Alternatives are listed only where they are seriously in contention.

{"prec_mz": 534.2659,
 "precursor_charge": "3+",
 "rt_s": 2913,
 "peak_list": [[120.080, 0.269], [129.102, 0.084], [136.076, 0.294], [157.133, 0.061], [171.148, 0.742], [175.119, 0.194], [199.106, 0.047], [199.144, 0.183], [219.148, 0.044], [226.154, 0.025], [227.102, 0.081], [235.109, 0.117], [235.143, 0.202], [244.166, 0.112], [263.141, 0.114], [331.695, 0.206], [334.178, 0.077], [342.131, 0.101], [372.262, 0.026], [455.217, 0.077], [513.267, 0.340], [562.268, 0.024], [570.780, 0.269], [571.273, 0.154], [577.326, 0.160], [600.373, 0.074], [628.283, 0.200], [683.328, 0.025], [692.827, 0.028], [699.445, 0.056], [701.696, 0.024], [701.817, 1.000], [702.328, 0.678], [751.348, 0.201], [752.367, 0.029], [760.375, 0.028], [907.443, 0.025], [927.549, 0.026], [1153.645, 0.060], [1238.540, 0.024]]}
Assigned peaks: 175.119 [y1], 331.695 [y5^2+], 513.267 [y8^2+], 570.780 [y9^2+], 628.283 [y10^2+], 701.817 [y11^2+], 751.348 [y12^2+], 199.144 [b2], 760.375 [y6-NH3], 907.443 [y7-NH3], 562.268 [y9-NH3^2+], 1238.540 [y10-NH3], 692.827 [y11-H2O^2+], 171.148 [a2], 120.080 [F immonium]
Leading candidate: VVFDDTFDRSMLR
Confidence in the match: 99%
Alternatives: n/a
PTMs: none | Formula: C70H109N19O22S | Precursor error: +2.7 ppm | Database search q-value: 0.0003 | From protein: Carbonic anhydrase 3 (Ca3, P14141) | Residues: 68-80 | Measured neutral mass: 1599.776 Da | Order not shown by the fragments: T6-D8, R9-L12
Probable co-eluting peptide: VYALPEDLVEVKPK (3+, m/z 533.97): 244.166 [y2], 334.178 [b3], 372.262 [y3], 600.373 [y5], 927.549 [y8], 1153.645 [y10]

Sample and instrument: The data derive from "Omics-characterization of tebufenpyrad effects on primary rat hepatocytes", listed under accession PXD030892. Species sampled: Rattus norvegicus. The study examines how the pesticide and mitochondrial complex I inhibitor tebufenpyrad affects liver cells using proteomics. Primary rat hepatocytes were exposed for 24 hours to tebufenpyrad or a DMSO solvent control in triplicate, and both cell lysates and culture media (secretome) were analysed. Experimental condition: treatment: vehicle (DMSO); dose: 0 µM (1% DMSO); time: 24 h. Digestion enzyme: trypsin. Data were collected on Q Exactive.